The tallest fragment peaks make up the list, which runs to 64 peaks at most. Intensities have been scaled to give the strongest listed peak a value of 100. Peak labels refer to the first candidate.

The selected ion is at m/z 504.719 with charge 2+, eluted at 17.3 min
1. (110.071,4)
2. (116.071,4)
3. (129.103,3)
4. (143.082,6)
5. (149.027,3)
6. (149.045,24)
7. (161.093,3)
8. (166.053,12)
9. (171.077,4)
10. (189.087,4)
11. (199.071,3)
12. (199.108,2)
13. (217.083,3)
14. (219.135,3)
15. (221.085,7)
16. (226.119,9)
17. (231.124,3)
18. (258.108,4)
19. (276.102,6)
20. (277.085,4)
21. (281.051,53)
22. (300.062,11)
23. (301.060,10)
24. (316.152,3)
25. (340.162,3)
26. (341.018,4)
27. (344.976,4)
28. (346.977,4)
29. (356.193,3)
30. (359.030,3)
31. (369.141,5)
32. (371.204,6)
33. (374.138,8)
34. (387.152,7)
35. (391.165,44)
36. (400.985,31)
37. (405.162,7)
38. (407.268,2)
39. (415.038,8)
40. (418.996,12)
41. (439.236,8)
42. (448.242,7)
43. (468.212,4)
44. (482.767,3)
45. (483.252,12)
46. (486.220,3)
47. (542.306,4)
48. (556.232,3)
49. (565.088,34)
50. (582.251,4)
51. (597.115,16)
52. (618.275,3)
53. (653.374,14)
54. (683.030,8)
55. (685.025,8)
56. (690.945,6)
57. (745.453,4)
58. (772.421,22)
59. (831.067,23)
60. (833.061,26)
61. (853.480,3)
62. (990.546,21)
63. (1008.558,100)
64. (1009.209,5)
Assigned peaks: 166.053 [y1], 391.165 [y3], 189.087 [b2], 405.162 [b4], 618.275 [b6], 276.102 [y2-H2O], 277.085 [y2-NH3], 374.138 [y3-NH3], 171.077 [b2-H2O], 258.108 [b3-H2O], 387.152 [b4-H2O], 486.220 [b5-H2O], 161.093 [a2]
Proposed peptides: {"STSEVNPQM[+15.9949]": "99%"}
PTMs: oxidation on M9
Calculated mass: 1007.4230 Da
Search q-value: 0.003
Source protein: Serine/threonine-protein kinase LATS1 (LATS1, O95835)
Protein positions: 97-105
Precursor neutral mass: 1007.423 Da

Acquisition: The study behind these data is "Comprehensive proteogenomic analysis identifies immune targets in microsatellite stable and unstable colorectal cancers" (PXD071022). Sample origin: Homo sapiens. Sample details: material: primary tumor tissue (colon); clinical group: colorectal adenocarcinoma; extract: HLA class I peptides (W6/32 immunoprecipitation). No protease was used to prepare these peptides. Mass spectrometer: Orbitrap Ascend.